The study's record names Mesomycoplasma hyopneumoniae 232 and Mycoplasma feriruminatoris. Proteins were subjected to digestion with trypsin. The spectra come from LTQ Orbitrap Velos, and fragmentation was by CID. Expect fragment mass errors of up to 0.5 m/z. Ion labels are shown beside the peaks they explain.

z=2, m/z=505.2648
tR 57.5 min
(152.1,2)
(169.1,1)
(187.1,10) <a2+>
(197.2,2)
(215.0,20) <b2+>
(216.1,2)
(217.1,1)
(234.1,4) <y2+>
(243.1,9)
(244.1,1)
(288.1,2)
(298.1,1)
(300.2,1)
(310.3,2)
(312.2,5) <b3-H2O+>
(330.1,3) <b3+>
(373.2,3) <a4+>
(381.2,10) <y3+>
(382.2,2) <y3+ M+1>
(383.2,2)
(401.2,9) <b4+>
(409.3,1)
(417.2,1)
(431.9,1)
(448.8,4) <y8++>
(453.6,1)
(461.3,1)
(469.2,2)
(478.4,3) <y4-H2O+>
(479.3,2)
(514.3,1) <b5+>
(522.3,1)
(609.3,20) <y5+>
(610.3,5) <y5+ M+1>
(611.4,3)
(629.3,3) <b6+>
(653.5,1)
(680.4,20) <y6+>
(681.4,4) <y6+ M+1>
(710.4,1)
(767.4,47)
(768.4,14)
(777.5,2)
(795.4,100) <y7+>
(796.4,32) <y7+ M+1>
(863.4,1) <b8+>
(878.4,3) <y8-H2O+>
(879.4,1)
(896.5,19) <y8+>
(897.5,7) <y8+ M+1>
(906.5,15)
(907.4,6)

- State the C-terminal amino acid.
  K, that is, lysine.

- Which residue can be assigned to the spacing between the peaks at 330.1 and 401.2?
  The residue mass of alanine (A) is 71.0, which matches the gap of 71.1.

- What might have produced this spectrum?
  LTDAIDFSK
How sure: 99%